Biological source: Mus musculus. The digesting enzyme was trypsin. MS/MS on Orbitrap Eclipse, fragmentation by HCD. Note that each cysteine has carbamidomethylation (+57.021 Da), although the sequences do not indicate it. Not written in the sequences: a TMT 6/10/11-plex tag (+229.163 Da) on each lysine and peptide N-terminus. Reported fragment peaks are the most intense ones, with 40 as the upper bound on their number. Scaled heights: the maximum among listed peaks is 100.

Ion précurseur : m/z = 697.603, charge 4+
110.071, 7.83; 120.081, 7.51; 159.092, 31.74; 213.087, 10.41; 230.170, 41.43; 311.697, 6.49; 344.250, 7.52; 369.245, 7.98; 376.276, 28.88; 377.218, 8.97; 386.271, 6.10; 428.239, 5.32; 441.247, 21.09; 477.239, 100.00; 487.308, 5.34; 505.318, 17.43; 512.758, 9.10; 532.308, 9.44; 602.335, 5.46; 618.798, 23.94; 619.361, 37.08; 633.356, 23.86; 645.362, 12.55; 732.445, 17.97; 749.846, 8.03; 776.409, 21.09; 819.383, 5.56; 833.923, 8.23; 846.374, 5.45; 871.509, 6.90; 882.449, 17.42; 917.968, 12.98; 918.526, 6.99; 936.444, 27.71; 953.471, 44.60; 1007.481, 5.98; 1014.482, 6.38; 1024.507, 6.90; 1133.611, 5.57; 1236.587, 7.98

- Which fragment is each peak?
  376.276 y1 +K, 505.318 y2 +E, 619.361 y3 +N, 732.445 y4 +L, 918.526 y5 +W, 1133.611 y7 +SQ, 645.362 y8++ +R, 776.409 y10++ +FD, 833.923 y11++ +D, 882.449 y12++ +P, 917.968 y13++ +A, 386.271 b1 +R, 953.471 b6, 477.239 b6++, 1024.507 b7 +A, 512.758 b7++, 1236.587 b9 +PD, 618.798 b9++, 749.846 b11++ +FD, 487.308 y2-H2O, 602.335 y3-NH3, 532.308 b2-NH3, 633.356 b3-NH3, 936.444 b6-NH3, 1007.481 b7-NH3, 819.383 b12-NH3++, 213.087 int PD, 120.081 imm(F), 159.092 imm(W), 230.170 cleaved tag

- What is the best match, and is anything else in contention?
  RYTMGDAPDFDRSQWLNEK [high, 99%]

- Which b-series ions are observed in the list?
  b1, b6, b7, b9 and b11.

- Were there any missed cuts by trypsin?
  The chain stayed uncut after R1 and R12, which makes 2.

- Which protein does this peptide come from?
  Glutathione S-transferase Mu 1 (Gstm1, P10649), residues 32 to 50; it is shared, with other genes numbering 1.

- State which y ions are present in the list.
  y1, y2, y3, y4, y5, y7, y8, y10, y11, y12 and y13.